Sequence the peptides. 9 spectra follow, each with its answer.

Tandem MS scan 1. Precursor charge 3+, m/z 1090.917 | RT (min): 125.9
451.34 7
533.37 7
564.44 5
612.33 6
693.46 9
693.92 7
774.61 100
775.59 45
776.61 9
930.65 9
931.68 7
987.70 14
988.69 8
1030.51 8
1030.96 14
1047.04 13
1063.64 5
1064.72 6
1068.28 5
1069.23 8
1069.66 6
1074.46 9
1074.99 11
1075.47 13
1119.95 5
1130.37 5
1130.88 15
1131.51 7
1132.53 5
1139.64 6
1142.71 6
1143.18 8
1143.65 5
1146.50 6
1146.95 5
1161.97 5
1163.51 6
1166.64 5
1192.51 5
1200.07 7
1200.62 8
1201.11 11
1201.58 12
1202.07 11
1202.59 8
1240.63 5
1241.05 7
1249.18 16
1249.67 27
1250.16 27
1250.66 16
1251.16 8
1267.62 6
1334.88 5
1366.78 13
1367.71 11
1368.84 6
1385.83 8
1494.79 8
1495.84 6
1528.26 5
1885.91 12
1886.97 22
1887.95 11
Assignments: 451.34 = y1, 564.44 = y2, 774.61 = y4, 930.65 = y6, 987.70 = y7, 1385.83 = y11, 693.46 = y11^2, 533.37 = b2, 1139.64 = b8, 1267.62 = b9, 1366.78 = b10, 1494.79 = b11, 1885.91 = b14, 1249.18 = b21^2, 612.33 = b3-18, 775.59 = y4 isotope, 988.69 = y7 isotope, 1367.71 = b10 isotope, 1495.84 = b11 isotope
Best candidate: (+304.21)-VEPYSSTAQVQFDEPEATGGVPILK(+304.21)
Reliability: 99%
Lower-ranked matches: none
Modified residues: an iTRAQ 8-plex tag on the N-terminus and an iTRAQ 8-plex tag on K25
Molecular formula: C133[13C]14H232N34[15N]2O47
Calculated mass: 3269.7281 Da
Order not shown by the fragments: V1-E2, P3-A8, F12-E14, P15-T18, G20-V21, P22-I23

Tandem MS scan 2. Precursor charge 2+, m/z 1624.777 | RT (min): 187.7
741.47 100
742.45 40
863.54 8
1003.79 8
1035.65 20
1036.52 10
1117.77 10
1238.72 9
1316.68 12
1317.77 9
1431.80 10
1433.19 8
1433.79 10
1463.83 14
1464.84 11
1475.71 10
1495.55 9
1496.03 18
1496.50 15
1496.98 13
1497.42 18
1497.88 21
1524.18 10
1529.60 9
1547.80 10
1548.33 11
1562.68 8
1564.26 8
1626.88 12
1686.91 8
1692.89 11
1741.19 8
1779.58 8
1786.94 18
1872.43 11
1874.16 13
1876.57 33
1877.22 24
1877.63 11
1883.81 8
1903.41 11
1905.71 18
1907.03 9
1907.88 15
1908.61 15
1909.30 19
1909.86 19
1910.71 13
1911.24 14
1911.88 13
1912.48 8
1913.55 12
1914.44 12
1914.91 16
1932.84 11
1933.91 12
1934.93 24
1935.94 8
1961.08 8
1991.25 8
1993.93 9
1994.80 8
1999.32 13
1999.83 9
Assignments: 741.47 = y6, 1003.79 = y8, 1316.68 = y11, 1463.83 = y12, 1562.68 = y13, 863.54 = b6, 1035.65 = b8, 1686.91 = b13, 1932.84 = b15, 1914.91 = b15-18, 742.45 = y6 isotope, 1036.52 = b8 isotope, 1317.77 = y11 isotope, 1464.84 = y12 isotope, 1933.91 = b15 isotope
Best candidate: (+304.21)-TVGMVAGDEETYEVFAELFDPVIQER
Reliability: 90%
Lower-ranked matches: none
Modified residues: an iTRAQ 8-plex tag on the N-terminus
Molecular formula: C138[13C]7H222N33[15N]O48S
Calculated mass: 3247.5902 Da
Order not shown by the fragments: T1-A6, G7-D8, E9-E13, A16-L18, F19-D20, P21-R26

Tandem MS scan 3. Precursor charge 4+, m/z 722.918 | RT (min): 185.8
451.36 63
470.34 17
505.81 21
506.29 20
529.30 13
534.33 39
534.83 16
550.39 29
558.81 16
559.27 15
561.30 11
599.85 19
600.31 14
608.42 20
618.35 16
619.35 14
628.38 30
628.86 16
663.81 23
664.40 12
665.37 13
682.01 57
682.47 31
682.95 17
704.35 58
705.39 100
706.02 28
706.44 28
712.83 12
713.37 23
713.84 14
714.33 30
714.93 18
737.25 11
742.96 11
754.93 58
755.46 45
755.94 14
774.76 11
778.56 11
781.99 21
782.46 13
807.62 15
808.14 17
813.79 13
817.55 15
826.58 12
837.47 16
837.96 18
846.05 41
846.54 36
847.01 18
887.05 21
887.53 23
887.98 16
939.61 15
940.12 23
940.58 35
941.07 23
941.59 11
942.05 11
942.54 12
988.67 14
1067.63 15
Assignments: 451.36 = y1, 550.39 = y2, 778.56 = y4, 988.67 = y6, 682.01 = y9^2, 781.99 = y11^2, 817.55 = y12^2, 846.05 = y13^2, 940.12 = y15^2, 826.58 = b5, 939.61 = b6, 1067.63 = b8, 714.33 = b12^2, 887.05 = b15^2, 705.39 = b12-18^2, 754.93 = b13-18^2
Best candidate: (+304.21)-FLFGGLAGMGATVFVQPLDLVK(+304.21)
Reliability: 99%
Lower-ranked matches: none
Modified residues: an iTRAQ 8-plex tag on the N-terminus and an iTRAQ 8-plex tag on K22
Molecular formula: C123[13C]14H218N30[15N]2O33S
Calculated mass: 2887.6495 Da
Order not shown by the fragments: F1-G5, F14-V15, P17-L18, D19-L20

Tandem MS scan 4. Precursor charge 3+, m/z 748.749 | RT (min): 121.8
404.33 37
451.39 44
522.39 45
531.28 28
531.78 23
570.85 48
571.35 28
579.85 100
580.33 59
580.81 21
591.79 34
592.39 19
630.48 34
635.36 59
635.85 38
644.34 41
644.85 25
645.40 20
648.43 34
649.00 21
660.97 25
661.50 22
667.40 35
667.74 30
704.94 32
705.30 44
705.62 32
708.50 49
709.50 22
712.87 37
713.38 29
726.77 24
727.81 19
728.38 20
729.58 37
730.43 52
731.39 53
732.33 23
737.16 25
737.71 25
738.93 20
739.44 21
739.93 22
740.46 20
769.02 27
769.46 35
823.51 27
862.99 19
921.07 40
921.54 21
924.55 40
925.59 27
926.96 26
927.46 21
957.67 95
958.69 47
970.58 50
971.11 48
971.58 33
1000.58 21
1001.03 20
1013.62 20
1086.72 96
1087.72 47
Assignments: 451.39 = y1, 522.39 = y2, 708.50 = y3, 823.51 = y4, 924.55 = y5, 531.28 = y6^2, 579.85 = y7^2, 644.34 = y8^2, 921.07 = y13^2, 404.33 = b1, 630.48 = b3, 729.58 = b4, 957.67 = b6, 1086.72 = b7, 592.39 = b8^2, 660.97 = b9^2, 769.02 = b11^2, 709.50 = y3 isotope, 925.59 = y5 isotope, 958.69 = b6 isotope, 1087.72 = b7 isotope
Best candidate: (+304.21)-VLLVIDEPHTDWAK(+304.21)
Reliability: 90%
Lower-ranked matches: none
Modified residues: an iTRAQ 8-plex tag on the N-terminus and an iTRAQ 8-plex tag on K14
Molecular formula: C90[13C]14H166N24[15N]2O28
Calculated mass: 2243.2775 Da
Order not shown by the fragments: I5-D6

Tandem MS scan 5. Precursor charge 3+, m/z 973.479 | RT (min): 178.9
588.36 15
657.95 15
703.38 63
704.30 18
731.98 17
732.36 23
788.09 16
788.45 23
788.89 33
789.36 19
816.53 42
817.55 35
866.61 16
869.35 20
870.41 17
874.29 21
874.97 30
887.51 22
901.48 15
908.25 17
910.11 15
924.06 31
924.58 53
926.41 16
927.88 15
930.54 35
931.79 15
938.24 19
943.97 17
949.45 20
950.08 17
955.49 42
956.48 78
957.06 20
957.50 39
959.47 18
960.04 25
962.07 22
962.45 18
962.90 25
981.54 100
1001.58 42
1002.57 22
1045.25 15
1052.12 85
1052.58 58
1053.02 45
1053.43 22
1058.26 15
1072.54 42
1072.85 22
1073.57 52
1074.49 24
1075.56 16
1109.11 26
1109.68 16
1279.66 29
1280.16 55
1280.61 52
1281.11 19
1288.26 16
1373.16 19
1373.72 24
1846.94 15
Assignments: 588.36 = y5, 703.38 = y6, 816.53 = y7, 887.51 = y8, 1001.58 = y9, 1072.54 = y10, 926.41 = b5, 1073.57 = b6, 788.45 = b10^2, 1846.94 = b13, 959.47 = b14^2, 1052.12 = b16^2, 1279.66 = b20^2, 704.30 = y6 isotope, 1002.57 = y9 isotope, 1074.49 = b6 isotope
Best candidate: (+304.21)-IYDDDFFQNLDGVANALDNIDAR
Reliability: 90%
Lower-ranked matches: none
Modified residues: an iTRAQ 8-plex tag on the N-terminus
Molecular formula: C121[13C]7H192N33[15N]O44
Calculated mass: 2917.4037 Da
Order not shown by the fragments: I1-D5, F7-L10, D11-V13, N19-I20, D21-R23

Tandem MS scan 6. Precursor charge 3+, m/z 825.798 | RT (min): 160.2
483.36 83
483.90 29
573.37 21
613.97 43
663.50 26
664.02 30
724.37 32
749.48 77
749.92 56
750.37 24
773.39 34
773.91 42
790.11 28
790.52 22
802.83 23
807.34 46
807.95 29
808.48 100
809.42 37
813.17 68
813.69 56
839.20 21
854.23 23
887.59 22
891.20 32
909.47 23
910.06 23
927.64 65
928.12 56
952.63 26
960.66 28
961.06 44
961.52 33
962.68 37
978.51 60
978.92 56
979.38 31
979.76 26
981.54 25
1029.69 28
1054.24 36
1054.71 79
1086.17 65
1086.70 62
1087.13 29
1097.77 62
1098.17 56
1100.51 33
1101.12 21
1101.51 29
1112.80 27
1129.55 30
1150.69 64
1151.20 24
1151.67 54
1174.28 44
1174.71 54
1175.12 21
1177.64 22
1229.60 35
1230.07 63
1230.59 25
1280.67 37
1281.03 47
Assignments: 573.37 = y5, 978.51 = y8, 1150.69 = y10, 813.69 = y14^2, 1029.69 = y15^2, 483.36 = b3^2, 1112.80 = b4, 613.97 = b5^2, 663.50 = b6^2, 749.48 = b8^2, 887.59 = b10^2, 1151.20 = b15^2
Best candidate: (+304.21)-LK(+304.21)DFNVGDYIEAVLDR
Reliability: 99%
Lower-ranked matches: none
Modified residues: an iTRAQ 8-plex tag on the N-terminus and an iTRAQ 8-plex tag on K2
Molecular formula: C98[13C]14H179N27[15N]2O33
Calculated mass: 2474.3630 Da
Order not shown by the fragments: G7-D8, Y9-I10, A12-D15

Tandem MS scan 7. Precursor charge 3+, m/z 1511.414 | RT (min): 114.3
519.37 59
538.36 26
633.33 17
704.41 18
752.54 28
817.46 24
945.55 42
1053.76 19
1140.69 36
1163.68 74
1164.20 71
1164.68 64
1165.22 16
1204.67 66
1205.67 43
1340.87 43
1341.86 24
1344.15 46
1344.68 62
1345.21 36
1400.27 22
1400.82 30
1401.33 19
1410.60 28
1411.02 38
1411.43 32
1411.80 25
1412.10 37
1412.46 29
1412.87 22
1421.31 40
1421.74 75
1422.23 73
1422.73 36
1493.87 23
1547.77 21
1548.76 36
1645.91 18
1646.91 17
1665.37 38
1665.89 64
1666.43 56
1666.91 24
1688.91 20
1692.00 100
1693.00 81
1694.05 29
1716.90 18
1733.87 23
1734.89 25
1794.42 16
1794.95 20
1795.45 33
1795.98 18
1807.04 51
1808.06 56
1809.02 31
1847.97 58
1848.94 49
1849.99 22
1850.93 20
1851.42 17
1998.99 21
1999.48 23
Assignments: 538.36 = y2, 752.54 = y4, 1053.76 = y7, 1140.69 = y8, 1340.87 = y10, 1692.00 = y13, 1807.04 = y14, 1163.68 = y16^2, 1400.27 = y20^2, 1665.37 = y25^2, 1794.42 = y28^2, 519.37 = b2, 633.33 = b3, 704.41 = b4, 817.46 = b5, 945.55 = b6, 1547.77 = b12, 1733.87 = b14, 1421.31 = b21^2, 1716.90 = b14-17, 1341.86 = y10 isotope, 1693.00 = y13 isotope, 1734.89 = b14 isotope, 1808.06 = y14 isotope
Best candidate: (+304.21)-VDNALQSGNSQESVTEQDSK(+304.21)DSTYSLSSTLTLSK(+304.21)
Reliability: 90%
Lower-ranked matches: none
Modified residues: an iTRAQ 8-plex tag on the N-terminus, an iTRAQ 8-plex tag on K20 and an iTRAQ 8-plex tag on K34
Molecular formula: C169[13C]21H315N50[15N]3O73
Calculated mass: 4531.3181 Da
Order not shown by the fragments: V1-D2, S7-N9, S10-E12, S13-V14, T15-D18, S19-K20, S22-Y24, S25-L26, S28-L30, T31-L32, S33-K34

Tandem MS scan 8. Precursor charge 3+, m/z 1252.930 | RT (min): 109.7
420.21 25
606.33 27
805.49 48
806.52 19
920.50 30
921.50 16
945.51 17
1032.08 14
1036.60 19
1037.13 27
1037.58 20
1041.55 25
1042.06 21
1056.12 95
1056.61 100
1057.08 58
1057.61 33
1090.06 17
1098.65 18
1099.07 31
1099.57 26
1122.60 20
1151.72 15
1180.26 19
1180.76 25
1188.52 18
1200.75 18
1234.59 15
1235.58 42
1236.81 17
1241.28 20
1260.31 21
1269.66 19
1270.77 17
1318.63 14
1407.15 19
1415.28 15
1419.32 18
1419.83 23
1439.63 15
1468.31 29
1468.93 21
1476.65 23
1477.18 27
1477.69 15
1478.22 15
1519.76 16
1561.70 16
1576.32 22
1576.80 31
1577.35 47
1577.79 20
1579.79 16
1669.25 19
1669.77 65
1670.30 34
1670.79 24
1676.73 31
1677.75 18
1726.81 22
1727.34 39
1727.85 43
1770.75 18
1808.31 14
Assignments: 805.49 = y7, 920.50 = y8, 1122.60 = y10, 1269.66 = y11, 1519.76 = y13, 1098.65 = y16^2, 1407.15 = y21^2, 1576.32 = y24^2, 1669.77 = y26^2, 420.21 = b1, 606.33 = b3, 945.51 = b6, 1561.70 = b11, 1676.73 = b12, 1318.63 = b17^2, 1419.32 = b19^2, 1476.65 = b20^2, 1032.08 = y15-18^2, 1235.58 = b16-18^2, 1188.52 = b8 or b15^2, 806.52 = y7 isotope, 921.50 = y8 isotope, 1270.77 = y11 isotope, 1677.75 = b12 isotope
Best candidate: (+304.21)-DGEPIENEEEDDEK(+304.21)HIFSDDSSELTIR
Reliability: 90%
Lower-ranked matches: none
Modified residues: an iTRAQ 8-plex tag on the N-terminus and an iTRAQ 8-plex tag on K14
Molecular formula: C144[13C]14H246N40[15N]2O63
Calculated mass: 3755.7747 Da
Order not shown by the fragments: G2-E3, P4-E6, N7-D11, E13-K14, H15-I16, S18-D19, S21-R27

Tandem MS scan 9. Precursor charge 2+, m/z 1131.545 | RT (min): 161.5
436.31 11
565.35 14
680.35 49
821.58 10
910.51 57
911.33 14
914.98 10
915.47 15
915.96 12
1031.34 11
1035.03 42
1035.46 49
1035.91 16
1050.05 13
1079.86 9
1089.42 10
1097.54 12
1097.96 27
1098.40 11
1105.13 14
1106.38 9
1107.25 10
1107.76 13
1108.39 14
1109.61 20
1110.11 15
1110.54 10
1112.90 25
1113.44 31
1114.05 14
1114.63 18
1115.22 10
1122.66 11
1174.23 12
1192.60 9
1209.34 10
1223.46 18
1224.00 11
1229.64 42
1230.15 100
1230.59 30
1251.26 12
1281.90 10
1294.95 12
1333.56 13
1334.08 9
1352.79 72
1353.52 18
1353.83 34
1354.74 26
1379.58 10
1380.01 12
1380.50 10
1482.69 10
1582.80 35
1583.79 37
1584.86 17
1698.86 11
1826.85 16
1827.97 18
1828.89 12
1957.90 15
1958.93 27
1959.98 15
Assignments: 821.58 = y7, 1352.79 = y12, 1582.80 = y14, 1826.85 = y16, 436.31 = b1, 565.35 = b2, 680.35 = b3, 910.51 = b5, 1122.66 = prec-18^2, 911.33 = b5 isotope, 1583.79 = y14 isotope, 1827.97 = y16 isotope
Best candidate: (+304.21)-MEDTEPFSAELLSAMMR
Reliability: 90%
Lower-ranked matches: none
Modified residues: an iTRAQ 8-plex tag on the N-terminus
Molecular formula: C89[13C]7H156N23[15N]O32S3
Calculated mass: 2261.0685 Da
Order not shown by the fragments: T4-E5, P6-E10, L11-R17

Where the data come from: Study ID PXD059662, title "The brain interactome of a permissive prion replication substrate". Organism(s): Mus musculus. Experimental condition: material: brain; treatment: in vivo formaldehyde crosslinking (transcardiac perfusion); extract: anti-PrP immunoprecipitation eluate (HuM-D18 Fab), tryptic peptides. For digestion, trypsin was used. Fragmentation by CID; spectra measured on Orbitrap Fusion. Low-resolution MS/MS; allow 0.5 m/z on fragment masses.